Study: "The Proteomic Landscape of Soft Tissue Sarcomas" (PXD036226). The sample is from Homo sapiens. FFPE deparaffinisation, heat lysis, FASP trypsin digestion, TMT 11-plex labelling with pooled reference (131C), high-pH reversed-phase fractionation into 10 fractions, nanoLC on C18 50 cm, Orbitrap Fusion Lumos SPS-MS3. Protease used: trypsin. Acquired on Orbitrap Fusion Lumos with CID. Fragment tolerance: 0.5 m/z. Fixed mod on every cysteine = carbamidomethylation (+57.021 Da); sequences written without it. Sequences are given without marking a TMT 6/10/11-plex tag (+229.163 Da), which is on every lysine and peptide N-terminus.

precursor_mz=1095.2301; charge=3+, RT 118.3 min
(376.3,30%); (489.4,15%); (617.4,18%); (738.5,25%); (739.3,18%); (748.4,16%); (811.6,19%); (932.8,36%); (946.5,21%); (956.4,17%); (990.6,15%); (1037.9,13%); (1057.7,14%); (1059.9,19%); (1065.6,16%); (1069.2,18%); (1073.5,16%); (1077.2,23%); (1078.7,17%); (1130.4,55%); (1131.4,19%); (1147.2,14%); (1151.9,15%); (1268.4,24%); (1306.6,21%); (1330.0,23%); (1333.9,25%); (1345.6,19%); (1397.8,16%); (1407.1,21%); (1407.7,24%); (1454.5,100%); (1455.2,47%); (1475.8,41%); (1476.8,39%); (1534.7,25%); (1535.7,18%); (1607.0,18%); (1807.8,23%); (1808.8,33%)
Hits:
1. ACIEN(deam)GASCIDISGEPQFLELMQLK via the M+1 peak (90%)
Chemical formula: C136[13C]8H234N32[15N]2O46S3
Protein: Saccharopine dehydrogenase-like oxidoreductase (SCCPDH, Q8NBX0)
Order not shown by the fragments: A1-A7, S8-I10, D11-I12, G14-E15, P16-L19, E20-L21
Fragment annotation: 376.3 y(1), 489.4 y(2), 617.4 y(3), 738.5 y(10)^2+, 748.4 y(4), 811.6 b(13)^2+, 946.5 b(7), 990.6 y(6), 1147.2 b(19)^2+, 1268.4 b(21)^2+, 1306.6 b(10), 1333.9 b(22)^2+, 1397.8 b(23)^2+, 1454.5 b(24)^2+, 1475.8 y(10), 1476.8 y(10) M+1, 1534.7 b(12), 1535.7 b(12) M+1, 1807.8 b(15)